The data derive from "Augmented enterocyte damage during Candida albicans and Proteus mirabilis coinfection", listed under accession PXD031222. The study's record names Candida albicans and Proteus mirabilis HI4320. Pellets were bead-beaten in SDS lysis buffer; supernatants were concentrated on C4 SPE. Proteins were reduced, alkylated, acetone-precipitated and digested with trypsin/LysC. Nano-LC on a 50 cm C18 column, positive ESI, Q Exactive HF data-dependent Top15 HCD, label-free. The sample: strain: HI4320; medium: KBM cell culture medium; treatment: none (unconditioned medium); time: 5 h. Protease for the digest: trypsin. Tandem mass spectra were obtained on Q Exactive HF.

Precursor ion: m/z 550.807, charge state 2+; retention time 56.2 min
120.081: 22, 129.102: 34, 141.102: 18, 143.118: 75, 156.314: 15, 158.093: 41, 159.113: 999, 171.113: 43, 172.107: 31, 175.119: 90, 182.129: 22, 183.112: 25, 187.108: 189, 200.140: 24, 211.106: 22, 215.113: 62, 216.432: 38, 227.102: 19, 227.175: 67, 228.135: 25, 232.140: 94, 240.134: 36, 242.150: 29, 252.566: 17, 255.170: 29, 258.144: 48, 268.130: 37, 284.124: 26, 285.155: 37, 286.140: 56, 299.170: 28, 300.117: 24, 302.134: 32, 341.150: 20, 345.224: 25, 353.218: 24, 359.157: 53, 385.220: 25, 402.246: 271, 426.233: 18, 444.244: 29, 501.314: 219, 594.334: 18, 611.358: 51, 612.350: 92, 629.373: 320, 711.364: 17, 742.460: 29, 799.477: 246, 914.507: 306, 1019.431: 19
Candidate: SVDGIQVGIGR
Assignment confidence: 99%
Mods: none
Molecular formula: C46H81N15O16
Bonds covered: 9 of 10
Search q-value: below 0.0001
Taxon: Proteus mirabilis
Residues whose order the peaks leave open: S1-V2
Assigned peaks: 175.119 [y1] | 232.140 [y2] | 345.224 [y3] | 402.246 [y4] | 501.314 [y5] | 629.373 [y6] | 742.460 [y7] | 799.477 [y8] | 914.507 [y9] | 187.108 [b2] | 302.134 [b3] | 359.157 [b4] | 158.093 [y1-NH3] | 215.113 [y2-NH3] | 385.220 [y4-NH3] | 612.350 [y6-NH3] | 284.124 [b3-H2O] | 341.150 [b4-H2O] | 159.113 [a2] | 143.118 [GI-CO internal] | 171.113 [GI internal] | 200.140 [QV-CO internal] | 228.135 [QV internal] | 242.150 [IQ internal] | 285.155 [QVG internal] | 286.140 [DGI internal] | 299.170 [GIQ internal]